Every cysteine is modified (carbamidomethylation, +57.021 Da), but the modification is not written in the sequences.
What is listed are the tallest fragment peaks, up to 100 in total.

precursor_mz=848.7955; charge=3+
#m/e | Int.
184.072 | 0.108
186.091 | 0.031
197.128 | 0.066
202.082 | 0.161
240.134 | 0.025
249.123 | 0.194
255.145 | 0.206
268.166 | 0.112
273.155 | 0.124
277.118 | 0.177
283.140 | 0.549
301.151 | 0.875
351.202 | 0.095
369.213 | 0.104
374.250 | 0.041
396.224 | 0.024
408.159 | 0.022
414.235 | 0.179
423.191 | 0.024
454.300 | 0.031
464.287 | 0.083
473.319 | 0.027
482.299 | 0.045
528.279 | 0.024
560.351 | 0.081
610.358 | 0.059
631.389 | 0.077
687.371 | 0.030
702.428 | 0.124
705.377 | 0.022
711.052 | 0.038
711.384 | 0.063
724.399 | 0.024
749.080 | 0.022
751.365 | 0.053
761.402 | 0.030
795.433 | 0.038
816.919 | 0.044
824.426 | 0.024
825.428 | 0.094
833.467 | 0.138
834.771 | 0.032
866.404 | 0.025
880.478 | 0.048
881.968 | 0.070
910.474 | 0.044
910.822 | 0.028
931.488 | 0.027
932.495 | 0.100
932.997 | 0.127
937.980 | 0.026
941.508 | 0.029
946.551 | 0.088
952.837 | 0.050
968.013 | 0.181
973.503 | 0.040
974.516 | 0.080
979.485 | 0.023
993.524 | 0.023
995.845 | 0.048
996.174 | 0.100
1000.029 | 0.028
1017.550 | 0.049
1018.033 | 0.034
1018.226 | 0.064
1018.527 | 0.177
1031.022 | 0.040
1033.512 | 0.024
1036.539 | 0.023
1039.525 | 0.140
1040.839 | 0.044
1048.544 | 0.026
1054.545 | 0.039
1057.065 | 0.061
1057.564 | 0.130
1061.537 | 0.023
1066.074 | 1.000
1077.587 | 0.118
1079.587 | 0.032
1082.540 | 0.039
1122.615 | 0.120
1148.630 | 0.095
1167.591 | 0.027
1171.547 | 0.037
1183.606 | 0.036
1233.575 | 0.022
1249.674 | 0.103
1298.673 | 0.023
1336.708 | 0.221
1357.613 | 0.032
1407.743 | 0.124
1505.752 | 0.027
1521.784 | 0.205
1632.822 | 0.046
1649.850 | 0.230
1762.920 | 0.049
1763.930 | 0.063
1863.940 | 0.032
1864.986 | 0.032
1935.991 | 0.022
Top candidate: (+43.01)-GTVLPVATIQNASTAMLMAASVARK (prob. 99%)
PTMs: carbamylation on the N-terminus
Elemental formula: C108H190N32O34S2
Monoisotopic mass: 2543.3564 Da
Backbone bonds with an ion: 21 of 24
Protein match: Zinc finger protein 687 (ZNF687, Q8N1G0)
Location: 398-422
Species: Homo sapiens
Precursor neutral mass: 2543.365 Da
Peak assignments: b2-H2O 184.072 | internal-PV 197.128 | b2 202.082 | internal-PVA 268.166 | a3 273.155 | b3-H2O 283.140 | b3 301.151 | internal-PVAT 369.213 | y3 374.250 | b4-H2O 396.224 | b4 414.235 | y4 473.319 | internal-PVATI 482.299 | y5 560.351 | b6 610.358 | y6 631.389 | y7 702.428 | y15²⁺ 761.402 | y16-NH3²⁺ 816.919 | y16²⁺ 825.428 | y8 833.467 | y17²⁺ 881.968 | y18²⁺ 932.495 | y18²⁺ isotope 932.997 | y9 946.551 | y19²⁺ 968.013 | y20²⁺ 1017.550 | y21-H2O²⁺ 1057.065 | y21-NH3²⁺ 1057.564 | y21²⁺ 1066.074 | y10 1077.587 | y22²⁺ 1122.615 | y11 1148.630 | y12 1249.674 | y13 1336.708 | y14 1407.743 | y15 1521.784 | y16-NH3 1632.822 | y16 1649.850 | y17 1762.920 | y17 isotope 1763.930

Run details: Source organism: Homo sapiens. Sample conditions: strain: U2OS; treatment: untreated; time: 0 h; extract: His10-SUMO-2 conjugate purification (denaturing). Digested with trypsin. The method of fragmentation was HCD.